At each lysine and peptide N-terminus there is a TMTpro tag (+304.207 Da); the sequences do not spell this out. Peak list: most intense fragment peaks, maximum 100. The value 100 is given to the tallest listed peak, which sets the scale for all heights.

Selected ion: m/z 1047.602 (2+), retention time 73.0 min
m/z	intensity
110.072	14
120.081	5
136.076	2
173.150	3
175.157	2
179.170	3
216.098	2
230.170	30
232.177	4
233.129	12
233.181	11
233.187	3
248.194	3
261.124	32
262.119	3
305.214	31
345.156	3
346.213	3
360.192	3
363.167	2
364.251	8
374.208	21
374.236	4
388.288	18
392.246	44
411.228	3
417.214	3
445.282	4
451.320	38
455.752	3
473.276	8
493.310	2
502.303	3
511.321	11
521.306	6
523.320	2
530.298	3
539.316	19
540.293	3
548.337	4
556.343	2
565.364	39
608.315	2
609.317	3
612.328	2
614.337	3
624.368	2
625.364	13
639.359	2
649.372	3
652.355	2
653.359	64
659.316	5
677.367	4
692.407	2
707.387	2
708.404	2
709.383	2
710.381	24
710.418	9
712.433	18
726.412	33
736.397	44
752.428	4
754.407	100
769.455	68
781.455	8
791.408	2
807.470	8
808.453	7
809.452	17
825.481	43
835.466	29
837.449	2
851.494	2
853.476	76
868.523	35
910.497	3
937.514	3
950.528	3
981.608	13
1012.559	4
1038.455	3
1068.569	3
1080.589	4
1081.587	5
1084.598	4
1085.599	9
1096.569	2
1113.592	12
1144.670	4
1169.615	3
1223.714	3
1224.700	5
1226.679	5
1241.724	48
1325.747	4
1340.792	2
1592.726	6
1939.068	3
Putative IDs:
1. SFNTVPYIVGFNK | 99%
Mods: only the fixed ones
Chemical formula: C87[13C]14H154N18[15N]4O25
Intensity explained: 77%
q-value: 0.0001
From protein: Carboxylesterase 1C (Ces1c, P23953)
Residues: 328-340
Protein's organism: Mus musculus
Precursor neutral mass: 2093.189 Da
Interpreted peaks:
immonium F: 120.08
immonium Y: 136.08
int. NT: 216.10
int. PY-CO: 233.13
int. PY: 261.12
int. FN: 262.12
whole tag: 305.21
int. FNT-H2O: 345.16
int. VPY: 360.19
int. FNT: 363.17
a1+: 364.25
int. PYI: 374.21
b1+: 392.25
y1+: 451.32
int. VPYI: 473.28
a2+: 511.32
b2-H2O+: 521.31
int. PYIVG: 530.30
b2+: 539.32
y2-NH3+: 548.34
y2+: 565.36
a3+: 625.36
b3+: 653.36
int. PYIVGF: 677.37
y3+: 712.43
a4+: 726.41
b4-H2O+: 736.40
y4-NH3+: 752.43
b4+: 754.41
y4+: 769.46
a5+: 825.48
b5-H2O+: 835.47
y5-NH3+: 851.49
b5+: 853.48
y5+: 868.52
b6+: 950.53
y6+: 981.61
a7+: 1085.60
b7-NH3+: 1096.57
b7+: 1113.59
y7+: 1144.67
y8-NH3+: 1224.70
b8+: 1226.68
y8+: 1241.72
b9+: 1325.75
y9+: 1340.79

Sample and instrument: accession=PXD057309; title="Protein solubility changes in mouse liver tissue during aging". Sample source (organism): Mus musculus. Conditions of this sample: run type: fraction series; material: liver; fraction: 15. Protein cleavage by trypsin. Tandem mass spectra were obtained on Orbitrap Exploris 480 by means of HCD fragmentation.